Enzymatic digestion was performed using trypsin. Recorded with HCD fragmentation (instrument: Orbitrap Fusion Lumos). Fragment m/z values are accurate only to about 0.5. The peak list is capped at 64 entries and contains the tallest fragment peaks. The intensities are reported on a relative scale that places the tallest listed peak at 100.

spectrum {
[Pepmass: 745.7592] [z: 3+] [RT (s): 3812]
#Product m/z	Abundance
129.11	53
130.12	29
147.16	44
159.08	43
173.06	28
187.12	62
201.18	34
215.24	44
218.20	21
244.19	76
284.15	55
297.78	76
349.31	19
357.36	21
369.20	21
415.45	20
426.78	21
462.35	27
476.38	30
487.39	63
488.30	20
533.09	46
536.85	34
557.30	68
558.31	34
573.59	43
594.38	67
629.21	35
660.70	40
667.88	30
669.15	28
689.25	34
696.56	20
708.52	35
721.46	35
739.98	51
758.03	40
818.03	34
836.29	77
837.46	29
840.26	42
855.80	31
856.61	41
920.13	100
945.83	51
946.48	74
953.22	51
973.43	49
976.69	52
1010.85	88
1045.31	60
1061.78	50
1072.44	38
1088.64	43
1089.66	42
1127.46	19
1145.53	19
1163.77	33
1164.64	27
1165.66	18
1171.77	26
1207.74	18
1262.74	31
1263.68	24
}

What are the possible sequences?
IGLIQGNRVLVVHDGFEGLAK 0.99

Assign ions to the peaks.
[(129.11, "y1-H2O"), (147.16, "y1"), (218.20, "y2"), (284.15, "b3"), (369.20, "a4"), (426.78, "b8^2+"), (476.38, "b9^2+"), (487.39, "y9^2+"), (533.09, "b10^2+"), (536.85, "y10^2+"), (689.25, "y19^3+"), (696.56, "b7"), (721.46, "y7"), (739.98, "p-H2O^3+"), (758.03, "b14^2+"), (836.29, "y8"), (837.46, "y8 isotope"), (855.80, "y16^2+"), (920.13, "y17^2+"), (953.22, "b18^2+"), (973.43, "y9"), (976.69, "y18^2+"), (1045.31, "b20^2+"), (1061.78, "y20^2+"), (1072.44, "y10"), (1163.77, "b11"), (1164.64, "b11 isotope"), (1171.77, "y11"), (1262.74, "b12"), (1263.68, "b12 isotope")]

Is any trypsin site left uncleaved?
1 altogether: after R8.

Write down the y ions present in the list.
y1, y2, y7, y8, y9, y10, y11, y16, y17, y18, y19 and y20.

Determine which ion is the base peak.
For m/z 920.13, the assignment is y17^2+: the last 17 residues (QGNRVLVVHDGFEGLAK), charge 2+.

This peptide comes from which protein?
ATP-dependent 6-phosphofructokinase, muscle type (Pfkm, P47857), residues 425 to 445.